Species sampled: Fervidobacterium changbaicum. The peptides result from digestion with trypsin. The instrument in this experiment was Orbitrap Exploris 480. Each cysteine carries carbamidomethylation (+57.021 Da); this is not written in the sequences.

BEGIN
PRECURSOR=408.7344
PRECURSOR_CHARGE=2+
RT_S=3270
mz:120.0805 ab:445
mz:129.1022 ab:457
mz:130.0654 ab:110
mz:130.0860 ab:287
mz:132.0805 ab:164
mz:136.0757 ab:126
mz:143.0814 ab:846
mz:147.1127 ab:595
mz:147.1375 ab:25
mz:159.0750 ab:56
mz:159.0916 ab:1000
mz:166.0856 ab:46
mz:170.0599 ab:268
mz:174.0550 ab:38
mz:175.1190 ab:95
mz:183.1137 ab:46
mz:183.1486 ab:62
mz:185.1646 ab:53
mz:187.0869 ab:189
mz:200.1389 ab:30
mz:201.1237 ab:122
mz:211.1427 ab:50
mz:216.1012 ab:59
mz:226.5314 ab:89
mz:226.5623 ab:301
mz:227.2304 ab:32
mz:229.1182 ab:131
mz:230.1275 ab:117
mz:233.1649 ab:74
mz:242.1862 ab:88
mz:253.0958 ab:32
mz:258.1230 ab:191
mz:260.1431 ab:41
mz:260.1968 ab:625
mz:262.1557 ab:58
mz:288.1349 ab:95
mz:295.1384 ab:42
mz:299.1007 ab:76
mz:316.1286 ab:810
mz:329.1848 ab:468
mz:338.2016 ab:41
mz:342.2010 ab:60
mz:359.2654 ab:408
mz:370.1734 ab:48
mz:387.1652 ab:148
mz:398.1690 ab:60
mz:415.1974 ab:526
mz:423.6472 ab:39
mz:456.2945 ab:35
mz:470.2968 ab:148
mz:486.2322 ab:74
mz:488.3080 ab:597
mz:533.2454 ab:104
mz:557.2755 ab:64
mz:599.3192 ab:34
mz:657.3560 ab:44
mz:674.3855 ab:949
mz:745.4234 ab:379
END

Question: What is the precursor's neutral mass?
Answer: The expression (m/z − 1.00728) × 2 evaluates to 815.454 Da.

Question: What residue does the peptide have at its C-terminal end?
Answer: K, lysine.

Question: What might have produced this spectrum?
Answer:
  AAWEVLK, 0.99

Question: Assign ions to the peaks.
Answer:
mz,ion
147.1127,y1
260.1968,y2
359.2654,y3
488.3080,y4
674.3855,y5
745.4234,y6
143.0814,b2
557.2755,b5
129.1022,y1-H2O
130.0860,y1-NH3
242.1862,y2-H2O
470.2968,y4-H2O
657.3560,y5-NH3
329.1848,y5-NH3 2+
201.1237,int EV-CO
229.1182,int EV
230.1275,int AW-CO
258.1230,int AW
288.1349,int WE-CO
316.1286,int WE
342.2010,int EVL
387.1652,int AWE
415.1974,int WEV
486.2322,int AWEV
159.0916,imm. W

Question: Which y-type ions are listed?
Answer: y1, y2, y3, y4, y5 and y6.

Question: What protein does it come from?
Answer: ABC transporter substrate-binding protein (CBS1_05495, A0ABX5QRX1), residues 308 to 314.

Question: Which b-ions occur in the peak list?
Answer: b2 and b5.

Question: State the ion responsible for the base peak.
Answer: The signal at m/z 159.0916 is annotated imm. W: the immonium ion of tryptophan.